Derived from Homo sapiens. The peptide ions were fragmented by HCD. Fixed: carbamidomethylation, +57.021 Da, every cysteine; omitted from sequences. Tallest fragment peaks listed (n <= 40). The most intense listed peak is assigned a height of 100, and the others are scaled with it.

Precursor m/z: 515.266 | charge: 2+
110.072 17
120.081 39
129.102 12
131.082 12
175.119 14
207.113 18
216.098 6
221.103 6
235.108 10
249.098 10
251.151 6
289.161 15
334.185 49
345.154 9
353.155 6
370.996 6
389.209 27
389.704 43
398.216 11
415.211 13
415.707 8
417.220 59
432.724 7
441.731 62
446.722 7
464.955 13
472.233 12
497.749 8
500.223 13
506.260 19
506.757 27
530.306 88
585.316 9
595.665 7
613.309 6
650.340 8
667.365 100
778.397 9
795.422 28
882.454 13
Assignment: FSQHLQNR, probability 99%
Formula: C44H68N16O13; Monoisotopic mass: 1028.5152 Da; Explained intensity: 84%; Protein's organism: Homo sapiens; Stretches of unproven order: none
Identified fragments:
110.072 17 imm H
120.081 39 imm F
129.102 12 ?
131.082 12 ?
175.119 14 y1
207.113 18 a2
216.098 6 int SQ
221.103 6 ?
235.108 10 b2
249.098 10 ?
251.151 6 int HL
289.161 15 y2
334.185 49 y5 2+
345.154 9 b3-H2O
353.155 6 int SQH
370.996 6 ?
389.209 27 ?
389.704 43 y6-NH3 2+
398.216 11 y6 2+
415.211 13 ?
415.707 8 ?
417.220 59 y3
432.724 7 y7-H2O 2+
441.731 62 y7 2+
446.722 7 ?
464.955 13 ?
472.233 12 a4
497.749 8 ?
500.223 13 b4
506.260 19 precursor-H2O 2+
506.757 27 precursor-NH3 2+
530.306 88 y4
585.316 9 a5
595.665 7 ?
613.309 6 b5
650.340 8 y5-NH3
667.365 100 y5
778.397 9 y6-NH3
795.422 28 y6
882.454 13 y7